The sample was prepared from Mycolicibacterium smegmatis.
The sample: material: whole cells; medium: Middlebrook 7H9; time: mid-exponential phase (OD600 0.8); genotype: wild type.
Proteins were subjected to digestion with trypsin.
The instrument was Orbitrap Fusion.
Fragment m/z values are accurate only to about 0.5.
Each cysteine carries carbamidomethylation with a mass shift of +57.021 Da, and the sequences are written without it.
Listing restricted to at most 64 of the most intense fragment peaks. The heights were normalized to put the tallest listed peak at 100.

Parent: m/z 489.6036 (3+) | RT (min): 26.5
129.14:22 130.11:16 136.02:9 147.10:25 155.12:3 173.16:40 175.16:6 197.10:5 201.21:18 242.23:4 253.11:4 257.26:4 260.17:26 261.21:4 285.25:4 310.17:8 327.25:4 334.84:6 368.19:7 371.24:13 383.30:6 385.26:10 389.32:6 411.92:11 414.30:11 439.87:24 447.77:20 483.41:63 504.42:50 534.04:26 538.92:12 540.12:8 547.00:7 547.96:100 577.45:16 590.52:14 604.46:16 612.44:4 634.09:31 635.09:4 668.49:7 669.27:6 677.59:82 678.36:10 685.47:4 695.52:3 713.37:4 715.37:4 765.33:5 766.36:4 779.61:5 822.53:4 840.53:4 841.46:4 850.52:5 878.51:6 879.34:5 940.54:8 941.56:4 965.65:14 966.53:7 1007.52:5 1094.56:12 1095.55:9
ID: ISLGRPTTHDEIK (confidence 0.99)
Bonds covered: 9 of 12; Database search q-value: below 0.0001; Organism: Mycolicibacterium smegmatis
Peak identities:
129.14 22 y1-H2O
130.11 16 ?
136.02 9 ?
147.10 25 y1
155.12 3 ?
173.16 40 a2
175.16 6 ?
197.10 5 ?
201.21 18 b2
242.23 4 y2-H2O
253.11 4 ?
257.26 4 ?
260.17 26 y2
261.21 4 ?
285.25 4 ?
310.17 8 ?
327.25 4 ?
334.84 6 ?
368.19 7 ?
371.24 13 b4
383.30 6 ?
385.26 10 y10³⁺
389.32 6 y3
411.92 11 ?
414.30 11 ?
439.87 24 ?
447.77 20 ?
483.41 63 ?
504.42 50 y4
534.04 26 ?
538.92 12 ?
540.12 8 ?
547.00 7 ?
547.96 100 ?
577.45 16 y10²⁺
590.52 14 ?
604.46 16 b11²⁺
612.44 4 ?
634.09 31 y11²⁺
635.09 4 ?
668.49 7 y12-H2O²⁺
669.27 6 ?
677.59 82 y12²⁺
678.36 10 ?
685.47 4 ?
695.52 3 ?
713.37 4 ?
715.37 4 ?
765.33 5 ?
766.36 4 ?
779.61 5 ?
822.53 4 ?
840.53 4 ?
841.46 4 ?
850.52 5 ?
878.51 6 ?
879.34 5 ?
940.54 8 y8
941.56 4 y8 iso1
965.65 14 ?
966.53 7 ?
1007.52 5 ?
1094.56 12 ?
1095.55 9 ?